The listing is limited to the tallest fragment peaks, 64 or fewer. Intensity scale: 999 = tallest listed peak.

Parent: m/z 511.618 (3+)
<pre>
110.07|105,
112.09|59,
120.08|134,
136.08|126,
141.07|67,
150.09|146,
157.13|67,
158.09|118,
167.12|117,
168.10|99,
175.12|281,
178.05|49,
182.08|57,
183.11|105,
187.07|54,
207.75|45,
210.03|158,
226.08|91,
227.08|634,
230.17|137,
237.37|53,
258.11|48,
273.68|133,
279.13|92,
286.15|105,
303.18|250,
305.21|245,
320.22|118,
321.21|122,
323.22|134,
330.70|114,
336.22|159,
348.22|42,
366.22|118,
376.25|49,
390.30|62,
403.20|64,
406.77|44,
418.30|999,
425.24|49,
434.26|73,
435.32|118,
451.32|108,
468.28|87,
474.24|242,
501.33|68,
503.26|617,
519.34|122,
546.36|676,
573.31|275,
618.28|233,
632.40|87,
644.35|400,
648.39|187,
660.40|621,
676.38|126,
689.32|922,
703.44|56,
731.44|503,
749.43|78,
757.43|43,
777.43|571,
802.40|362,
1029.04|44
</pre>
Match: (tmtpro)-LQNAIADAEQR, 99%
PTMs: a TMTpro tag on the N-terminus
Formula: C58[13C]7H110N18[15N]2O22
Theoretical neutral mass: 1531.8279 Da
Share of listed intensity explained: 51%
Bond coverage: 9 of 10
From protein: Keratin, type II cytoskeletal 5 (KRT5, P13647)
Position in protein: 410-420
Observed mass: 1531.832 Da
Termini: one end was not made by the enzyme
Order not shown by the fragments: A8-E9
Annotation: y1 = 175.12, y2 = 303.18, y4 = 503.26, y5 = 618.28, y6 = 689.32, y7 = 802.40, b1 = 418.30, b2 = 546.36, b3 = 660.40, b4 = 731.44, y1-NH3 = 158.09, y2-NH3 = 286.15, a1 = 390.30, a3 = 632.40, a4 = 703.44, int(AD) = 187.07, int(EQ) = 258.11, imm(R-NH3) = 112.09, whole tag = 305.21

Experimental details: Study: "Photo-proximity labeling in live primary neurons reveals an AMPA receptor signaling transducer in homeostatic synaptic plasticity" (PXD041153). Sample from Rattus norvegicus. Sample details: material: primary neurons. Protease used: trypsin. What were the spectra measured on? Orbitrap Exploris 480. The software merged each recognised isotope cluster into one peak at charge 1.